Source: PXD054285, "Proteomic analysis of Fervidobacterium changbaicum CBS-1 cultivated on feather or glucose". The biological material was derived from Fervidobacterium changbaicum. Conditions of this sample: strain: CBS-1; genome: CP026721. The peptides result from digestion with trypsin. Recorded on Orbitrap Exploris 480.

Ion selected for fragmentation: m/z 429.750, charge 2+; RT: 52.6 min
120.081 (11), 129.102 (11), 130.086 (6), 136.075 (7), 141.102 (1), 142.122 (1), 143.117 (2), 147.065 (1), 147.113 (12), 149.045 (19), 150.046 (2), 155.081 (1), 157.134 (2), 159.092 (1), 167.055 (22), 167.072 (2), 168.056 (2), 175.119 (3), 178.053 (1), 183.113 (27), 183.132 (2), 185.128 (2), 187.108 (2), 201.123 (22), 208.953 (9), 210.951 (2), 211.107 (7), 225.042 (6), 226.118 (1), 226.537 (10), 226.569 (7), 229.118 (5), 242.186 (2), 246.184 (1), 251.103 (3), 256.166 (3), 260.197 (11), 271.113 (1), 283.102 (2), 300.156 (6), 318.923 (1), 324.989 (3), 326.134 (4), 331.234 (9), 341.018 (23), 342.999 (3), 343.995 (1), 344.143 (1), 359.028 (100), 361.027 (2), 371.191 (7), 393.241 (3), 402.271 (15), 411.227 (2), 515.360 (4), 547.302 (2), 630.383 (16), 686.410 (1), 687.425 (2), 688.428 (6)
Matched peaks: 147.113 y1 | 260.197 y2 | 331.234 y3 | 402.271 y4 | 515.360 y5 | 630.383 y6 | 229.118 b2 | 344.143 b3 | 129.102 y1-H2O | 130.086 y1-NH3 | 242.186 y2-H2O | 211.107 b2-H2O | 326.134 b3-H2O | 201.123 a2 | 256.166 int. LAA | 300.156 int. DLA | 371.191 int. DLAA
First choice: EVDLAALK
Assignment confidence: 0.99
Also possible: nothing close
Modified residues: none | Chemical formula: C38H67N9O13 | Intensity explained: 32% | Backbone bonds with an ion: 6 of 7 | Termini: one end was not made by the enzyme | Order not fixed by the main ion series: E1-V2